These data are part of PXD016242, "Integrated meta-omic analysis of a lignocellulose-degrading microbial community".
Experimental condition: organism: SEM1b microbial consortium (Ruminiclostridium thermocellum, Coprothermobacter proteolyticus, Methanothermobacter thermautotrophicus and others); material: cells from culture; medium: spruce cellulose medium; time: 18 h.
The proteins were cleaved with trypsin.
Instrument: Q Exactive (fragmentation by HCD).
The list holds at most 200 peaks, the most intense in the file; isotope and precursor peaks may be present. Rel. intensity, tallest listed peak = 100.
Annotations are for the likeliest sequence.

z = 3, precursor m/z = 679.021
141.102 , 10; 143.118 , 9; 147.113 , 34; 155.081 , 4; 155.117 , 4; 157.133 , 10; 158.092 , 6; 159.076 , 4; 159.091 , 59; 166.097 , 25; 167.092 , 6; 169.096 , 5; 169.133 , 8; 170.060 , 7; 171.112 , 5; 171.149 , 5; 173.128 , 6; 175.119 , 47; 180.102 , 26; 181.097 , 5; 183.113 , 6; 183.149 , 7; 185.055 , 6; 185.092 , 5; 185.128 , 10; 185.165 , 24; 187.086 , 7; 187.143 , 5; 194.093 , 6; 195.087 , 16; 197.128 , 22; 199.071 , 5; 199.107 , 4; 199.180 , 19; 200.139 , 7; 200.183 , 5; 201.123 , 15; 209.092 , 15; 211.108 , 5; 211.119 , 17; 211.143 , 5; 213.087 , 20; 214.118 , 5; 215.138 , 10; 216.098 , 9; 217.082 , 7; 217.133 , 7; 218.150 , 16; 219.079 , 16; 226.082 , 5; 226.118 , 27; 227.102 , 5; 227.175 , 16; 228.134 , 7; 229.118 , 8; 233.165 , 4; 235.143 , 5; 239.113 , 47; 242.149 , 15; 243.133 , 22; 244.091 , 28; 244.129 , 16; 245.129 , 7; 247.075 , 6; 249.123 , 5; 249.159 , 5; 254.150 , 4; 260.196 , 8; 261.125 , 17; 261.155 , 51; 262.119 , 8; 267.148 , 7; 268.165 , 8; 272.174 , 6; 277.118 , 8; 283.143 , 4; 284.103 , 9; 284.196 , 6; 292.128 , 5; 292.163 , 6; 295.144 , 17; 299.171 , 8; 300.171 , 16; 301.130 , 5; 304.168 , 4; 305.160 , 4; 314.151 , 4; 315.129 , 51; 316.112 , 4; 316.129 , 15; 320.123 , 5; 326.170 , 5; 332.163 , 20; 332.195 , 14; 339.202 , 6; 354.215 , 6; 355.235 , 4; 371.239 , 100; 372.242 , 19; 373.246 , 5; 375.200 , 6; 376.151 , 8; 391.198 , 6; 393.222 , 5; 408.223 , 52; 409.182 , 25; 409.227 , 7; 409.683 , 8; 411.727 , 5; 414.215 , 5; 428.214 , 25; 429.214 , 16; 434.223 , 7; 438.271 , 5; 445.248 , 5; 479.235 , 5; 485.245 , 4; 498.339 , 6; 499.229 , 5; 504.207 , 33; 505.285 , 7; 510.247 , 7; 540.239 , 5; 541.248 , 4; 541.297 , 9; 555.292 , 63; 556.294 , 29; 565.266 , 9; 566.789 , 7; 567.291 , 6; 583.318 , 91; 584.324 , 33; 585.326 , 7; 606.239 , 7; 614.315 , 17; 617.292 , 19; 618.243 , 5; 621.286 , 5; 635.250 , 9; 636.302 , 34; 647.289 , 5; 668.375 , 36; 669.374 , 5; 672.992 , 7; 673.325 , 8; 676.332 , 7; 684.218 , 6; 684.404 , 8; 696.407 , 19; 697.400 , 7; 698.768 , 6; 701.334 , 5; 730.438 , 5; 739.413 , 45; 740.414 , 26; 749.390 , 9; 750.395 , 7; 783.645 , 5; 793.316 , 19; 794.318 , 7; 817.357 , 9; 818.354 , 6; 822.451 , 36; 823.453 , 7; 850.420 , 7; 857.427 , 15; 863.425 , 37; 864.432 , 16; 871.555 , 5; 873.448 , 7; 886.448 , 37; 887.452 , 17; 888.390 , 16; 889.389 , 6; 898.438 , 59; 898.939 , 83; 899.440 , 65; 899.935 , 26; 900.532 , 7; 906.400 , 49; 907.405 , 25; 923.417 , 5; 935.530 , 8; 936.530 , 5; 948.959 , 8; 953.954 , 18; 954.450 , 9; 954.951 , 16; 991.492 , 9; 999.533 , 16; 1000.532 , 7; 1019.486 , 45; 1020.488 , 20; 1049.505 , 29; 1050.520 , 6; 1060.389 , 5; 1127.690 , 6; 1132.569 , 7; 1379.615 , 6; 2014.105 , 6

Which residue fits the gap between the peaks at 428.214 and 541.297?
With a residue mass of 113.084, leucine or isoleucine (L/I) matches the gap of 113.083.

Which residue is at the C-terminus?
It is lysine (K).

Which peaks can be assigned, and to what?
y1+ at 147.113, y2+ at 218.150, y4+ at 434.223, y5+ at 565.266, y6+ at 636.302, y7+ at 749.390, y7++ at 375.200, y8+ at 863.425, y9+ at 1049.505, b2+ at 244.091, b3+ at 315.129, b4+ at 428.214, b5+ at 541.297, b8+ at 873.448, y2-H2O+ at 200.139, y2-NH3+ at 201.123, b2-H2O+ at 226.082, a2+ at 216.098, Imm-W at 159.091, b3+ isotope at 316.129, y7+ isotope at 750.395, y8+ isotope at 864.432

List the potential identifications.
NEAILFNALWNLAMSEAK, probability 0.90

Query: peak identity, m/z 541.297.
The identity of the m/z 541.297 peak is b5+: the first 5 residues (NEAIL), charge 1+.

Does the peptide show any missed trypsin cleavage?
No missed cleavages.

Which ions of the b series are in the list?
b2, b3, b4, b5 and b8.